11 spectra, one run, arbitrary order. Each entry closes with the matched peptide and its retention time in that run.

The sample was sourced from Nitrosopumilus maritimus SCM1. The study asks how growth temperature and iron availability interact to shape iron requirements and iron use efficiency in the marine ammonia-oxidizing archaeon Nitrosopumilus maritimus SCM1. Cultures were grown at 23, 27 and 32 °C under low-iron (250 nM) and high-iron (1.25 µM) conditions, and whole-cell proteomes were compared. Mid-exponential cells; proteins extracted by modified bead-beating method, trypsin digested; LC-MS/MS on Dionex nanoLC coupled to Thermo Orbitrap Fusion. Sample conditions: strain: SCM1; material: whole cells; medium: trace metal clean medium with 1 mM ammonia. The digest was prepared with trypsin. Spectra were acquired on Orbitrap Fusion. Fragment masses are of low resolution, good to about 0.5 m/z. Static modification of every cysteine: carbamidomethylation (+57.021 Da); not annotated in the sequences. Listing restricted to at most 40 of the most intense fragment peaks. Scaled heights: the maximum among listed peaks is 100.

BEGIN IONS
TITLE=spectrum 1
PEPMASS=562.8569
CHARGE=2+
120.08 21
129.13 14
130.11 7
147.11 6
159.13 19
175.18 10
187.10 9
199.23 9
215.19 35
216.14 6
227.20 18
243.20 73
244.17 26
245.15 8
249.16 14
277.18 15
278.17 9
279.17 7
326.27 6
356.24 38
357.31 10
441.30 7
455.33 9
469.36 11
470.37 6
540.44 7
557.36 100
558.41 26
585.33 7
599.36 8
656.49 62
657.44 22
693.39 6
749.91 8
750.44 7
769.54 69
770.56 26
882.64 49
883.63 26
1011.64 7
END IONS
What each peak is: 175.18: y1 | 557.36: y5 | 656.49: y6 | 769.54: y7 | 882.64: y8 | 1011.64: y9 | 243.20: b2 | 356.24: b3 | 469.36: b4 | 215.19: a2 | 441.30: a4 | 357.31: b3+i | 558.41: y5+i | 657.44: y6+i | 770.56: y7+i | 883.63: y8+i
Best candidate: LEIIVPSVVR, 99%
Recorded at 34.4 min

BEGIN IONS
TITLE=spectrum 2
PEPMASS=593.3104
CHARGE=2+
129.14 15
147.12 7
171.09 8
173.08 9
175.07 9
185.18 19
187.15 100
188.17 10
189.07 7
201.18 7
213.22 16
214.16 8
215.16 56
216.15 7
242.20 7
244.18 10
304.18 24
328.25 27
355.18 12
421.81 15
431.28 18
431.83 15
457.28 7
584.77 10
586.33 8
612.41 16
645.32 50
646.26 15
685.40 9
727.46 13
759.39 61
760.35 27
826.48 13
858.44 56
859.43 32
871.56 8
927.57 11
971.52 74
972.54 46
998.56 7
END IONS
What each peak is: 175.07: y1 | 304.18: y2 | 645.32: y5 | 759.39: y6 | 858.44: y7 | 971.52: y8 | 215.16: b2 | 328.25: b3 | 187.15: a2 | 646.26: y5+i | 760.35: y6+i | 859.43: y7+i | 972.54: y8+i
Best candidate: TIIVNPEDER, 99%
Recorded at 14.2 min

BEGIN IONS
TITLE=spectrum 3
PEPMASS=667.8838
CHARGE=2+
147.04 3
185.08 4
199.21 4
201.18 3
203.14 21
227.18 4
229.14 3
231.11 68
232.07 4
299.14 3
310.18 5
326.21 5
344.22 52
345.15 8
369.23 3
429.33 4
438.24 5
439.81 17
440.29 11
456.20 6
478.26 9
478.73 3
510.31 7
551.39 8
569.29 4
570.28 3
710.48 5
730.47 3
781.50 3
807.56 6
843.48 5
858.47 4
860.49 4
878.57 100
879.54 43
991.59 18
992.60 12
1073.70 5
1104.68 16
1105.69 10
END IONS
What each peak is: 147.04: y1 | 310.18: y2 | 510.31: y4 | 710.48: y6 | 781.50: y7 | 878.57: y8 | 439.81: y8²⁺ | 991.59: y9 | 1104.68: y10 | 231.11: b2 | 344.22: b3 | 860.49: y8-H2O | 326.21: b3-H2O | 807.56: b8-H2O | 203.14: a2 | 429.33: a4 | 879.54: y8+i | 992.60: y9+i | 1105.69: y10+i
Best candidate: TEILPASISIYK, 99%
Recorded at 32.7 min

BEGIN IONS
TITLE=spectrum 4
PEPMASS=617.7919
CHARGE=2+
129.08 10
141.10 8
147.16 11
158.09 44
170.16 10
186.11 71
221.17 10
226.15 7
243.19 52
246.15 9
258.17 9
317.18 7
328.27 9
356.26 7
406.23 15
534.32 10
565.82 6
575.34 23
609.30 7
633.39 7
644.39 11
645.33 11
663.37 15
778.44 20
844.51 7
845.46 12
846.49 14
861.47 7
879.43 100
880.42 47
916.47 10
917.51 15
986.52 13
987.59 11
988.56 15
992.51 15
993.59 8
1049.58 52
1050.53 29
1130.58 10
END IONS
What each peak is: 147.16: y1 | 406.23: y3 | 534.32: y4 | 663.37: y5 | 778.44: y6 | 879.43: y7 | 992.51: y8 | 1049.58: y9 | 186.11: b2 | 243.19: b3 | 356.26: b4 | 129.08: y1-H2O | 258.17: y2-NH3 | 645.33: y5-H2O | 861.47: y7-H2O | 226.15: b3-NH3 | 158.09: a2 | 328.27: a4 | 880.42: y7+i | 993.59: y8+i | 1050.53: y9+i
Best candidate: NAGITDEQMQK, 99%
Recorded at 7.0 min

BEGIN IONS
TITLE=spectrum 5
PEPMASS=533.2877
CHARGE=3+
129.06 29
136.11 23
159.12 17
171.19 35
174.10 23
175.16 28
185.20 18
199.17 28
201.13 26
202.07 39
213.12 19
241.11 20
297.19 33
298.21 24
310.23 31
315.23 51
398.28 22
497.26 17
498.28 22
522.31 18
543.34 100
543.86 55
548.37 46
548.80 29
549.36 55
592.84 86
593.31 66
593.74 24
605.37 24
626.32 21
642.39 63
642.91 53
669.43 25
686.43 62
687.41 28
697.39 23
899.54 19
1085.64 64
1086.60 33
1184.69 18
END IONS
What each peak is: 175.16: y1 | 549.36: y4 | 686.43: y5 | 899.54: y7 | 1085.64: y9 | 543.34: y9²⁺ | 1184.69: y10 | 592.84: y10²⁺ | 642.39: y11²⁺ | 202.07: b2 | 315.23: b3 | 669.43: y5-NH3 | 185.20: b2-NH3 | 297.19: b3-H2O | 398.28: b8-H2O²⁺ | 174.10: a2 | 687.41: y5+i | 1086.60: y9+i
Best candidate: NSIVVGENVHNIFR, 99%
Recorded at 27.0 min

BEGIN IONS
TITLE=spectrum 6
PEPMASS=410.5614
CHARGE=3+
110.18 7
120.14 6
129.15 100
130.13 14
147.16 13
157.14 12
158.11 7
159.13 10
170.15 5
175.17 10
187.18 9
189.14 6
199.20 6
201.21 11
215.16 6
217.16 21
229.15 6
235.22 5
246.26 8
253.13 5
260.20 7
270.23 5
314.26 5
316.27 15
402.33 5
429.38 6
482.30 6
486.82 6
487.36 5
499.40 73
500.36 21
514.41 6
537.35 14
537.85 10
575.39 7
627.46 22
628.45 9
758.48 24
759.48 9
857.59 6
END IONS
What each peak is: 175.17: y1 | 402.33: y3 | 499.40: y4 | 627.46: y5 | 314.26: y5²⁺ | 758.48: y6 | 857.59: y7 | 429.38: y7²⁺ | 486.82: y8²⁺ | 537.35: y9²⁺ | 157.14: b2 | 187.18: b4²⁺ | 482.30: y4-NH3 | 129.15: a2 | 500.36: y4+i | 628.45: y5+i | 759.48: y6+i
Best candidate: GVTDVMKPLNR, 99%
Recorded at 17.6 min

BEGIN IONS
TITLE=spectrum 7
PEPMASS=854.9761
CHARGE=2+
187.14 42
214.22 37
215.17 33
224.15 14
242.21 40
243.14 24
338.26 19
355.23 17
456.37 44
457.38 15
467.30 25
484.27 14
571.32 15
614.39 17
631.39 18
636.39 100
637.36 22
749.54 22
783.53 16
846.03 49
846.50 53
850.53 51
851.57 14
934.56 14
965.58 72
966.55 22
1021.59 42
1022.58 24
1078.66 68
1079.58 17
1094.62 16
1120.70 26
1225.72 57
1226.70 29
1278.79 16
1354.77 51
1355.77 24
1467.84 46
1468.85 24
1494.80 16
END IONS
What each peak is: 636.39: y5 | 749.54: y6 | 850.53: y7 | 965.58: y8 | 1078.66: y9 | 1225.72: y10 | 1354.77: y11 | 1467.84: y12 | 242.21: b2 | 355.23: b3 | 484.27: b4 | 631.39: b5 | 224.15: b2-H2O | 338.26: b3-NH3 | 467.30: b4-NH3 | 614.39: b5-NH3 | 214.22: a2 | 456.37: a4 | 846.03: precursor-H2O²⁺ | 637.36: y5+i | 851.57: y7+i | 966.55: y8+i | 1079.58: y9+i | 1226.70: y10+i | 1355.77: y11+i | 1468.85: y12+i
Best candidate: QIIEFLDTIPNHLR, 99%
Recorded at 42.6 min

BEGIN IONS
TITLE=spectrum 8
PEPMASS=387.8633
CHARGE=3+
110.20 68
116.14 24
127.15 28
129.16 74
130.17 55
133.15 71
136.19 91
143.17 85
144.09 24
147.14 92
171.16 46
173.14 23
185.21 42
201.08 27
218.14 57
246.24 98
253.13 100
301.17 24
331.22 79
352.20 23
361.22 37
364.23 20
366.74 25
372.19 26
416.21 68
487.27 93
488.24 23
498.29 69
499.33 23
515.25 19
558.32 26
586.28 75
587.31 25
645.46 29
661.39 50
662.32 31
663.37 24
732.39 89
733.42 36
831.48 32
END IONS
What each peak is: 147.14: y1 | 246.24: y2 | 361.22: y3 | 498.29: y4 | 661.39: y5 | 732.39: y6 | 366.74: y6²⁺ | 831.48: y7 | 416.21: y7²⁺ | 218.14: b2 | 129.16: y1-H2O | 201.08: b2-NH3 | 133.15: a1 | 331.22: b3 or y5²⁺ | 110.20: Imm-H | 136.19: Imm-Y | 499.33: y4+i | 733.42: y6+i
Best candidate: CGLVAYHDVK, 99%
Recorded at 10.2 min

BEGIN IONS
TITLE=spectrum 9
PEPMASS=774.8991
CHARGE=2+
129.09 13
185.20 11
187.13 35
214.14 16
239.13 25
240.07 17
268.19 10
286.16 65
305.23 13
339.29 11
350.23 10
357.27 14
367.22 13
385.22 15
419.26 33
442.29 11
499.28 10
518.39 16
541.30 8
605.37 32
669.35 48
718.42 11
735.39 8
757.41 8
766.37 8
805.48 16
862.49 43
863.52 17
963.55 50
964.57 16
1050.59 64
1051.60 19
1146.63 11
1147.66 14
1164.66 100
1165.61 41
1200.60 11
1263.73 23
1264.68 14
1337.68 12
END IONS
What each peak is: 305.23: y3 | 419.26: y4 | 518.39: y5 | 605.37: y6 | 718.42: y7 | 805.48: y8 | 862.49: y9 | 963.55: y10 | 1050.59: y11 | 1164.66: y12 | 1263.73: y13 | 187.13: b2 | 286.16: b3 | 385.22: b4 | 499.28: b5 | 129.09: y1-H2O | 1146.63: y12-H2O | 1147.66: y12-NH3 | 268.19: b3-H2O | 367.22: b4-H2O | 669.35: b7-H2O | 357.27: a4 | 863.52: y9+i | 964.57: y10+i | 1051.60: y11+i | 1165.61: y12+i | 1264.68: y13+i
Best candidate: EGVVNSTGSLSVNTGK, 99%
Recorded at 14.9 min

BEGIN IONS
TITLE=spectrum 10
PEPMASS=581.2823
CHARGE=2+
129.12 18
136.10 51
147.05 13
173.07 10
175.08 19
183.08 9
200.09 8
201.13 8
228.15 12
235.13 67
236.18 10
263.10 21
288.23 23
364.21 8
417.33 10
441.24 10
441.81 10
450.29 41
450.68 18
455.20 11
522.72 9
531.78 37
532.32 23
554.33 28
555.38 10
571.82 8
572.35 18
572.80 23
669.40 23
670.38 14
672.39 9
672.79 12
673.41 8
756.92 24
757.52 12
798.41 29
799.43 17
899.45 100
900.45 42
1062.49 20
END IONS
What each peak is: 175.08: y1 | 288.23: y2 | 417.33: y3 | 554.33: y4 | 669.40: y5 | 798.41: y6 | 899.45: y7 | 450.29: y7²⁺ | 1062.49: y8 | 531.78: y8²⁺ | 263.10: b2 | 364.21: b3 | 441.24: y7-H2O²⁺ | 522.72: y8-H2O²⁺ | 235.13: a2 | 572.35: precursor-H2O²⁺ | 136.10: Imm-Y | 555.38: y4+i | 799.43: y6+i | 900.45: y7+i
Best candidate: VYTEDHEIR, 99%
Recorded at 5.8 min

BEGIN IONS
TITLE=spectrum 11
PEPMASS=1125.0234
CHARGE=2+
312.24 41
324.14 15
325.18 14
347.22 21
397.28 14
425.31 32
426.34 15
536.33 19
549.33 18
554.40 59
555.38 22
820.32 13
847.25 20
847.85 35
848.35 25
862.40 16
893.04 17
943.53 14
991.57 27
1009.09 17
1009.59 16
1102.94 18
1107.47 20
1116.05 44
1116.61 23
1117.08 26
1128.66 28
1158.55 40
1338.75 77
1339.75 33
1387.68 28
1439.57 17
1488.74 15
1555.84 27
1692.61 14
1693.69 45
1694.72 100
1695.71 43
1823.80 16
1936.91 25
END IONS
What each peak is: 347.22: y3 | 549.33: y5 | 862.40: y8 | 991.57: y9 | 1128.66: y10 | 1338.75: y12 | 1555.84: y14 | 893.04: y16²⁺ | 943.53: y17²⁺ | 1009.09: y18²⁺ | 1387.68: b12 | 1488.74: b13 | 1116.05: precursor-H2O²⁺ | 1339.75: y12+i
Best candidate: MTMTTQGCPLHETLVSDATR, 99%
Recorded at 23.7 min